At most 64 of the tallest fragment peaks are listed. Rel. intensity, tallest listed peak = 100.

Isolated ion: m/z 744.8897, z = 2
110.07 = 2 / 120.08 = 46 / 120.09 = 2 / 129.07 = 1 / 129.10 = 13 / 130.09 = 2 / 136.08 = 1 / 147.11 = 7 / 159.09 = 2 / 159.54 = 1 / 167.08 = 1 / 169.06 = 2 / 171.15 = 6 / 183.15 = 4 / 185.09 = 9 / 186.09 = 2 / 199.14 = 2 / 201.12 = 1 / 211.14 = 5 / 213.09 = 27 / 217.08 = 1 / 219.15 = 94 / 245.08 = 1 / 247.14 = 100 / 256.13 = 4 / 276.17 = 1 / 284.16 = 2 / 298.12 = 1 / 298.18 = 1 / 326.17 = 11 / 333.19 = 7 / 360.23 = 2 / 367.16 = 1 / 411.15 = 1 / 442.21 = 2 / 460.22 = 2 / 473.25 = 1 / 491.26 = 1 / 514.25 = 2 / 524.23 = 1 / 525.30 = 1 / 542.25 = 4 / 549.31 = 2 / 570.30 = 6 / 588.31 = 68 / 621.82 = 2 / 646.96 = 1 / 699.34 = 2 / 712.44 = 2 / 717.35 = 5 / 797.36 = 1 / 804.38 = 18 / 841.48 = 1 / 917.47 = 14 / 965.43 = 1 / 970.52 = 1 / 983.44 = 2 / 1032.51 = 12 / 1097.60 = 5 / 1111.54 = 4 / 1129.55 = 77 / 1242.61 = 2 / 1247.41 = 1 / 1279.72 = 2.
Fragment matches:
147.11 y(1) +K
333.19 y(2) +W
491.26 y(4) +GT
588.31 y(5) +P
717.35 y(6) +E
804.38 y(7) +S
917.47 y(8) +I
1032.51 y(9) +D
1129.55 y(10) +P
621.82 y(11)^2 +I
247.14 b(2) +FV
360.23 b(3) +I
129.10 y(1)-H2O
130.09 y(1)-NH3
473.25 y(4)-H2O
570.30 y(5)-H2O
699.34 y(6)-H2O
1111.54 y(10)-H2O
219.15 a(2)
183.15 int. IP-CO
185.09 int. PD-CO
201.12 int. IS
211.14 int. IP
213.09 int. PD
217.08 int. SE
256.13 int. PGT
326.17 int. IPD
442.21 int. PGTW
542.25 int. PDISE
120.08 Imm-F
159.09 Imm-W
Interpretation: FVIPDISEPGTWK
Estimated confidence: 0.99
Mods: none
Explained intensity: 91%
Order not fixed by the main ion series: F1-V2, G10-T11

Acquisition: The sample was prepared from Homo sapiens. Sample details: material: cerebrospinal fluid. For digestion, trypsin was used. Acquisition was done on Q Exactive. These are deconvoluted peaks, so an ion of higher charge, the precursor included, can appear at its 1+ m/z.